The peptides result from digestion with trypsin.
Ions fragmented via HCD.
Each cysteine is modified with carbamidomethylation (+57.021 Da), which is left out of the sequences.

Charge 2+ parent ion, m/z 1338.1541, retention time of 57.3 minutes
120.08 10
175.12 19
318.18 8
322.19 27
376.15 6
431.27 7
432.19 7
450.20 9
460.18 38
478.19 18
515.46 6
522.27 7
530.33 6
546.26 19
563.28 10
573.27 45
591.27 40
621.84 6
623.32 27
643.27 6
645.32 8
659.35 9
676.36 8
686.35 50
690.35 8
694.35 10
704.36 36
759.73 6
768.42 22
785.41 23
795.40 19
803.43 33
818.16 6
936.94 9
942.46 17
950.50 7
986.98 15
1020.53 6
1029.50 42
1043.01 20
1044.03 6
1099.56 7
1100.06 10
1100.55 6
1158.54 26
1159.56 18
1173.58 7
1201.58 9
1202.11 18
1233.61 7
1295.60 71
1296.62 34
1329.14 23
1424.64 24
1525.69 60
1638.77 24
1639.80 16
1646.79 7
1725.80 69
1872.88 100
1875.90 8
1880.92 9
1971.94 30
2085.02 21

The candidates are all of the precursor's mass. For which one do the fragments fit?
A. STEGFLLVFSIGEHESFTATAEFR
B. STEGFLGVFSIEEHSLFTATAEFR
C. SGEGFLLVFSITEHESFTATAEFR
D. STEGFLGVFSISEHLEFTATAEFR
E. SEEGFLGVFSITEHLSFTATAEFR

SGEGFLLVFSITEHESFTATAEFR, candidate C. The matched b and y ions number 13 for A, 8 for B, 27 for C, 8 for D and 10 for E.

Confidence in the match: 0.99
Peak assignments: imm. F at 120.08, y1+ at 175.12, int. GFL at 318.18, y2+ at 322.19, int. GFLL at 431.27, a5+ at 450.20, b5-H2O+ at 460.18, b5+ at 478.19, y4+ at 522.27, a6+ at 563.28, b6-H2O+ at 573.27, b6+ at 591.27, y5+ at 623.32, b7-H2O+ at 686.35, y6+ at 694.35, b7+ at 704.36, b8-H2O+ at 785.41, y7+ at 795.40, b8+ at 803.43, y16++ at 936.94, y8+ at 942.46, b9+ at 950.50, y9+ at 1029.50, y18++ at 1043.01, y19++ at 1099.56, y19++ 13C at 1100.06, y10+ at 1158.54, y11+ at 1295.60, prec-H2O++ at 1329.14, y12+ at 1424.64, y13+ at 1525.69, y14+ at 1638.77, b15+ at 1646.79, y15+ at 1725.80, y16+ at 1872.88, b17+ at 1880.92, y17+ at 1971.94, y18+ at 2085.02